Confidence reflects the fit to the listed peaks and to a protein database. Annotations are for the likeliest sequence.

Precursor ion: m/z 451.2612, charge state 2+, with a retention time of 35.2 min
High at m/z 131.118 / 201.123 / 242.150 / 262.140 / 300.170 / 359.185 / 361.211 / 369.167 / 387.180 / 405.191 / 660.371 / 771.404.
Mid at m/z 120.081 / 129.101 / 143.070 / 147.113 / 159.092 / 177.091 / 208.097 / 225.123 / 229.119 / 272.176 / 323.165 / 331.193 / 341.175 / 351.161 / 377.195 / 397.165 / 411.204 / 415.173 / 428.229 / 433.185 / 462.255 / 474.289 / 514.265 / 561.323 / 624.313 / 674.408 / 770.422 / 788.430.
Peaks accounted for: 147.113 [y1 +K] | 262.140 [y2 +D] | 361.211 [y3 +V] | 474.289 [y4 +L] | 660.371 [y5 +W] | 788.430 [y6 +Q] | 242.150 [b2 +LQ] | 428.229 [b3 +W] | 129.101 [y1-H2O] | 770.422 [y6-H2O] | 771.404 [y6-NH3] | 225.123 [b2-NH3] | 411.204 [b3-NH3] | 514.265 [int WLVD] | 159.092 [immonium W]
Candidate sequences:
#1 LQWLVDK	confident, 99%
Modifications: none
Elemental formula: C43H68N10O11
Calculated mass: 900.5069 Da
Order not shown by the fragments: none

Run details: The proteins were cleaved with trypsin.